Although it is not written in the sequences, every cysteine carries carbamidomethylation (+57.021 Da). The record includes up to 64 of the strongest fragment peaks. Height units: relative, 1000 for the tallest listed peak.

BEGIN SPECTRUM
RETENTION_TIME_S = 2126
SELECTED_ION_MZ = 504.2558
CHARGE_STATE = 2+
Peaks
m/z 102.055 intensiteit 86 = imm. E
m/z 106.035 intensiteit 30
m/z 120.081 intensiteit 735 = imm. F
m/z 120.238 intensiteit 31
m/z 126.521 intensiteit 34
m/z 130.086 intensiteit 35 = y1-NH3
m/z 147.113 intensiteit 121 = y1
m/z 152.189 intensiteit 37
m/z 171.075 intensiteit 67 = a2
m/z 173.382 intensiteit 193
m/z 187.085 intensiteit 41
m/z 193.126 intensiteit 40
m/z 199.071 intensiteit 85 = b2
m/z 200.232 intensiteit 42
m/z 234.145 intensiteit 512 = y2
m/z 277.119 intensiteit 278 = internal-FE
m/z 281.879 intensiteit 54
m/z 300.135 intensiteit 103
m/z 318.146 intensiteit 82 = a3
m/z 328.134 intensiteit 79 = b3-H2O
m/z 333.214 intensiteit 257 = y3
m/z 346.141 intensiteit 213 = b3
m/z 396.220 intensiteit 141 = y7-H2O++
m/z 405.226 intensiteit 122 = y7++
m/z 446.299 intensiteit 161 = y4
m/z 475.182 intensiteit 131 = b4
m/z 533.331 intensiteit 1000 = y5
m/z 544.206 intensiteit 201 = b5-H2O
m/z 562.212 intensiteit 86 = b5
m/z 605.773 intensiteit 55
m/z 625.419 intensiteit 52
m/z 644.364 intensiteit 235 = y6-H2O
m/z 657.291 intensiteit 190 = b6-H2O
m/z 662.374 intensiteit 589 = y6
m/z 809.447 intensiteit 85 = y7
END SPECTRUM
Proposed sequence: (-17.03)-QSFESLVSK [99%]
Modifications: cyclisation to pyroglutamate on the N-terminus
Molecular formula: C45H70N10O16
Precursor mass error: -0.1 ppm
Cleavages seen: 7 of 8
Protein match: NADH-quinone oxidoreductase subunit E (nuoE, A0A0D8FWK8)
Location: 146-154
Species: Ferrimicrobium acidiphilum
Precursor neutral mass: 1006.497 Da
Order not fixed by the main ion series: Q1-S2

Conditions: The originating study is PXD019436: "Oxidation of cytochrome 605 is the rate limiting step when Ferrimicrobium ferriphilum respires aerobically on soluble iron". The biological source of the sample is Ferrimicrobium acidiphilum DSM 19497. The sample: strain: DSM 19497; material: cells. Proteins were cut into peptides with trypsin. Spectra from Orbitrap Fusion, fragmentation method HCD.